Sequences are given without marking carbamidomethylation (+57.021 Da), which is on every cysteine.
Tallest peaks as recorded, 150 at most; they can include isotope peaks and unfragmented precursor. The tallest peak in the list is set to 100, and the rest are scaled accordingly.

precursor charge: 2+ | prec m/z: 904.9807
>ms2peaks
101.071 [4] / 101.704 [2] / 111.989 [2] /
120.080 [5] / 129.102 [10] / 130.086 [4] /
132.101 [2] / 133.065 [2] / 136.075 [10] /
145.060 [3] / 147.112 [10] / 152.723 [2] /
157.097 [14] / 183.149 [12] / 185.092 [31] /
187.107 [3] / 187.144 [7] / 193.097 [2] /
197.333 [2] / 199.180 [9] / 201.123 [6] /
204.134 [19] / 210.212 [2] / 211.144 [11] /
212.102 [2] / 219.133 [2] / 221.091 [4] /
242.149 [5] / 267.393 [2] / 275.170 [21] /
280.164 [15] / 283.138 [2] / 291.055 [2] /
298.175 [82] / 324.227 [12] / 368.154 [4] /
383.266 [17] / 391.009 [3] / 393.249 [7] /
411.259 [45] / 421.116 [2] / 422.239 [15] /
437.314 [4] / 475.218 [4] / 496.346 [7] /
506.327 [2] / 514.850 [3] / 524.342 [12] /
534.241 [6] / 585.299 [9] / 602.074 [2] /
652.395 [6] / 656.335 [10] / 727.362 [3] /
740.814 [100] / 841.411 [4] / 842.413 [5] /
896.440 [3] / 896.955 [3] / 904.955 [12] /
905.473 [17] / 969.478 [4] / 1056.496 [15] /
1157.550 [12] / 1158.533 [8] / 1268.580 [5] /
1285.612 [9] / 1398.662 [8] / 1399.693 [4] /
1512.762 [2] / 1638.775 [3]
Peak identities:
mz,ion
147.11,y1 +K
204.13,y2 +G
275.17,y3 +A
422.24,y4 +F
585.30,y5 +Y
656.34,y6 +A
841.41,y9 +GGA
969.48,y10 +Q
1056.50,y11 +S
1157.55,y12 +T
1285.61,y13 +Q
185.09,b2 +SP
298.18,b3 +I
411.26,b4 +I
524.34,b5 +L
652.40,b6 +Q
129.10,y1-H2O
130.09,y1-NH3
187.11,y2-NH3
1268.58,y13-NH3
280.16,b3-H2O
393.25,b4-H2O
506.33,b5-H2O
157.10,a2
383.27,a4
496.35,a5
183.15,internal PI-CO
211.14,internal PI
242.15,internal LQ
324.23,internal PII
101.07,Q immonium
120.08,F immonium
136.08,Y immonium
First choice: SPIILQTSQGGAAYFAGK, 99%
Molecular formula: C82H129N21O25; Calculated monoisotopic mass: 1807.9468 Da; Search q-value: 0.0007; Observed mass: 1807.947 Da

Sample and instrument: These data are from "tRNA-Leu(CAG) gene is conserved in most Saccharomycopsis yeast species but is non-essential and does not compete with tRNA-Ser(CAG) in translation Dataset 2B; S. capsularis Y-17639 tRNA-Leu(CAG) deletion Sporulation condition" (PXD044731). The origin of the sample is Saccharomycopsis capsularis. Sample details: strain: NRRL Y-17639; genotype: tRNA-Leu(CAG) deletion; material: cells; treatment: sporulation condition; medium: YM agar; time: 24 days at 25 °C. Digestion protease: trypsin. The instrument used was Q Exactive. Fragments with a clear isotope pattern were recalculated as singly charged ions.